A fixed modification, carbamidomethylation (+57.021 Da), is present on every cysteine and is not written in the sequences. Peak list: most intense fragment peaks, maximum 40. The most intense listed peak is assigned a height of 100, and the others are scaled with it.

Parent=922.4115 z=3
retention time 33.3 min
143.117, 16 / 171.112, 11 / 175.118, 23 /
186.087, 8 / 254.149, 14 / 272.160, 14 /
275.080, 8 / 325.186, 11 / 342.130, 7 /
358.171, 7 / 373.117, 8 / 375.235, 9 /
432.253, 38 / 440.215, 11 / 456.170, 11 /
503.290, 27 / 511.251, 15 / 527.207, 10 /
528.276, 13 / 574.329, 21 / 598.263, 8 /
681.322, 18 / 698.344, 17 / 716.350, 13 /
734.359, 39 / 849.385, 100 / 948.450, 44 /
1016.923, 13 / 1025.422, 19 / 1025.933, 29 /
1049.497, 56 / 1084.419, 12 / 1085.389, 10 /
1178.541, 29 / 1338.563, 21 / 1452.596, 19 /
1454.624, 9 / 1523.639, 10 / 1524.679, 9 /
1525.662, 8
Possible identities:
  GITANASTPDENAANCETVDCAAGSIR (very strong)
Modifications: only the fixed ones; Precursor mass error: +3.6 ppm; Explained intensity: 85%; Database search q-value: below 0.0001; Protein's organism: Caenorhabditis elegans; Neutral mass: 2764.213 Da; Order taken from the database: G1-I2, A4-A6, S7-T8, P9-A13, S25-I26
Ion assignments:
143.117	a2
171.112	b2
175.118	y1
186.087	AN internal
254.149	b3-18
272.160	b3
275.080	NC internal
325.186	b4-18
358.171	TANA internal
375.235	y3
432.253	y4
440.215	b5-17
456.170	PDEN internal
503.290	y5
511.251	b6-17
527.207	PDENA internal
528.276	b6
574.329	y6
698.344	b8-18
716.350	b8
734.359	y7
849.385	y8
948.450	y9
1016.923	y19-17^2+
1025.422	y19^2+
1049.497	y10
1178.541	y11
1338.563	y12
1452.596	y13
1523.639	y14

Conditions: The sample analysed here came from Caenorhabditis elegans. The sample: material: embryos; treatment: heat stress (26 °C); extract: GFP-Trap immunoprecipitation. Peptides were produced with trypsin as the protease. These are HCD spectra acquired on Orbitrap Exploris 480.